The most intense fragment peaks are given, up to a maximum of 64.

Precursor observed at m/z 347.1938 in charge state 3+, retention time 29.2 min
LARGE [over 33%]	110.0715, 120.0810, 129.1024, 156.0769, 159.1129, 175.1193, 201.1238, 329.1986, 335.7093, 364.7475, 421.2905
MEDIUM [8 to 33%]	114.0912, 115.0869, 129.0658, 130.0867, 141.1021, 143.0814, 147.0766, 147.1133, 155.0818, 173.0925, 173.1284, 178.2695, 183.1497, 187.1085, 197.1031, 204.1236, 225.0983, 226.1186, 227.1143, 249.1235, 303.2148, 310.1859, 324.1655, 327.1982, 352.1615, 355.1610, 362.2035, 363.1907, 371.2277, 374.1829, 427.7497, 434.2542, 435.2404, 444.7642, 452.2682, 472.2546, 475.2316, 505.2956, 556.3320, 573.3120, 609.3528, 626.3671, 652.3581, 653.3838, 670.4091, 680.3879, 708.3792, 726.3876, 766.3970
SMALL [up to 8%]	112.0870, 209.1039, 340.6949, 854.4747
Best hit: KVSHITFAH
ID confidence: 0.99
Calculated monoisotopic mass: 1038.5611 Da; Matched intensity: 24%; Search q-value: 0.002; Protein match: Disintegrin and metalloproteinase domain-containing protein 10 (ADAM10, O14672); Observed mass: 1038.560 Da; Residues whose order the peaks leave open: K1-S3, H4-I5
Assignments: 110.0715 = immonium H, 120.0810 = immonium F, 156.0769 = y1, 209.1039 = y2-H2O, 227.1143 = y2, 324.1655 = VSH internal, 363.1907 = y6++, 374.1829 = y3, 434.2542 = b4-H2O, 435.2404 = b4-NH3, 475.2316 = y4

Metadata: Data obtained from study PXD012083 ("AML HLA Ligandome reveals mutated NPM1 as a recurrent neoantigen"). Sample source (organism): Homo sapiens. Sample details: clinical group: acute myeloid leukemia; extract: HLA-bound peptides (immunoprecipitation). Protease: none. Precursors were fragmented using HCD.